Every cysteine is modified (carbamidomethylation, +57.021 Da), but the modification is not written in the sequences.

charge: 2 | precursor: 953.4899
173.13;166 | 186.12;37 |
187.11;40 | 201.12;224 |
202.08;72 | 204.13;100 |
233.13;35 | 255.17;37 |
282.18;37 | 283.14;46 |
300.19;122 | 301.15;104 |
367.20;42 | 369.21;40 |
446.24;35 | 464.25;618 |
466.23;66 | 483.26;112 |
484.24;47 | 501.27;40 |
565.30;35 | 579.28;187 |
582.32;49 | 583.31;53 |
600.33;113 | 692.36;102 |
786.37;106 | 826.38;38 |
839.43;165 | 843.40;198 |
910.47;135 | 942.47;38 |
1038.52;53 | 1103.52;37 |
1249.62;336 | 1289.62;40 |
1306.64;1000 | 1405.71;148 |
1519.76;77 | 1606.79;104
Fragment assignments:
y2	204.13
y3	367.20
y4	464.25
y5	579.28
y6	692.36
y7	839.43
y8	910.47
y9	1038.52
y11	1249.62
y12	1306.64
y13	1405.71
y14	1519.76
y15	1606.79
b2	201.12
b3	300.19
b5	501.27
b6	600.33
y2-H2O	186.12
y2-NH3	187.11
y4-H2O	446.24
y12-NH3	1289.62
b3-H2O	282.18
b4-H2O	369.21
b5-H2O	483.26
b5-NH3	484.24
b6-H2O	582.32
b6-NH3	583.31
a2	173.13
SN internal	202.08
VSN-H2O internal	283.14
VSN internal	301.15
Proposed peptide: SIVSNVGPNQAFLDPYGK [99%]
Theoretical neutral mass: 1904.9632 Da
Precursor mass error: +1.1 ppm
Matched intensity: 88%
Source protein: Asl1-like glycosyl hydrolase catalytic domain-containing protein (SMACR_07147, A0A8S8ZE20)
Species: Sordaria macrospora
Observed mass: 1904.965 Da
Order not shown by the fragments: S1-I2, P8-N9, G17-K18

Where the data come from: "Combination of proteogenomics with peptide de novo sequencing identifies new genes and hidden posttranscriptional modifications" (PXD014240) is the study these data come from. Organism(s): Sordaria macrospora. Recorded for this sample: strain: R19027 (wild type); genotype: wild type; genome: PRJNA391581; material: mycelium; time: 7 days; medium: BMM liquid medium; method: trypsin digestion, pH 8. Proteins were digested with trypsin.